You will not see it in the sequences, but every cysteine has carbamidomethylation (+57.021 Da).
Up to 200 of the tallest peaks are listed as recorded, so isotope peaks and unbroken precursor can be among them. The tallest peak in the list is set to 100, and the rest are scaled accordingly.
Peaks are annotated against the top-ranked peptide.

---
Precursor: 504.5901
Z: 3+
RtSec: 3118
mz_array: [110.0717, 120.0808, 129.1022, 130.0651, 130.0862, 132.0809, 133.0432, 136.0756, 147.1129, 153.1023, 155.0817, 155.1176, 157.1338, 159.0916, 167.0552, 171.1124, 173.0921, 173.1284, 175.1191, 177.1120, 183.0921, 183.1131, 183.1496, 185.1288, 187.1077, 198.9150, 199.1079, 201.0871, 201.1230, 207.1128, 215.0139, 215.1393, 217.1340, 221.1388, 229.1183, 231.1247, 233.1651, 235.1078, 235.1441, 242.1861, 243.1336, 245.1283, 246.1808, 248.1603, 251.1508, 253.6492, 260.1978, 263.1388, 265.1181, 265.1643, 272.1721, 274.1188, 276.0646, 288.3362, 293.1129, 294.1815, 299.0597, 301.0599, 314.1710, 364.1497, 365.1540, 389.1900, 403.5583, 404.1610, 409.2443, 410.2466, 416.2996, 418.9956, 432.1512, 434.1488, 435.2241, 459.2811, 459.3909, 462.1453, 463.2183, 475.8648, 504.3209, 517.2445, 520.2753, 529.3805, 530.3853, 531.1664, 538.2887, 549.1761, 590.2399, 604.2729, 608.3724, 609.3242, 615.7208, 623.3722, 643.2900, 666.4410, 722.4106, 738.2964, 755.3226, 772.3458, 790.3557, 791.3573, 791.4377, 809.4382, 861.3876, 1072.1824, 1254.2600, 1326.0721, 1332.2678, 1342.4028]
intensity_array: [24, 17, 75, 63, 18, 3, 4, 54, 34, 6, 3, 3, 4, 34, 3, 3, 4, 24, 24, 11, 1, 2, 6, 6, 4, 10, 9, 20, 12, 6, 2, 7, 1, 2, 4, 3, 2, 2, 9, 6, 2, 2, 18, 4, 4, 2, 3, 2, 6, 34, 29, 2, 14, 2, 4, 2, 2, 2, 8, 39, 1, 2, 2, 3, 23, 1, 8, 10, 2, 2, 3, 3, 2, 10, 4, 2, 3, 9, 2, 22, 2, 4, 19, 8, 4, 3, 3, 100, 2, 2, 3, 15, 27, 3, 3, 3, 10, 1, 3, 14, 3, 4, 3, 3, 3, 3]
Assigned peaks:
- 147.11: y1
- 246.18: y2
- 409.24: y3
- 538.29: y4
- 609.32: y5
- 722.41: y6
- 809.44: y7
- 242.19: b2
- 517.24: b4
- 790.36: b6
- 129.10: y1-H2O
- 130.09: y1-NH3
- 520.28: y4-H2O
- 791.44: y7-H2O
- 772.35: b6-H2O
- 314.17: internal-IAE
- 364.15: internal-AEY
- 404.16: internal-KCD
- 462.15: internal-CDW
- 463.22: internal-AEYV
- 549.18: internal-CDWS
- 590.24: internal-KCDW
- 133.04: immonium C(cam)
- 136.08: immonium Y
- 159.09: immonium W
- 365.15: internal-AEY+i
- 410.25: y3+i
- 791.36: b6+i
Proposed peptide: LKCDWSIAEYVK
Certainty: near certain, 99%
Next best: n/a
Mods: only the fixed ones | Formula: C69H106N16O20S | Explained intensity: 50% | Bonds covered: 9 of 11 | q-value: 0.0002 | From protein: Proteasome subunit beta (G4LYE6) | Protein positions: 233-244 | Measured neutral mass: 1510.748 Da | Residues the ladder does not order: L1-K2, C3-D4

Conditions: The material is from Schistosoma mansoni. Conditions of this sample: material: esophageal fragment; time: adult, 45 days after mouse infection. Proteins were digested with trypsin.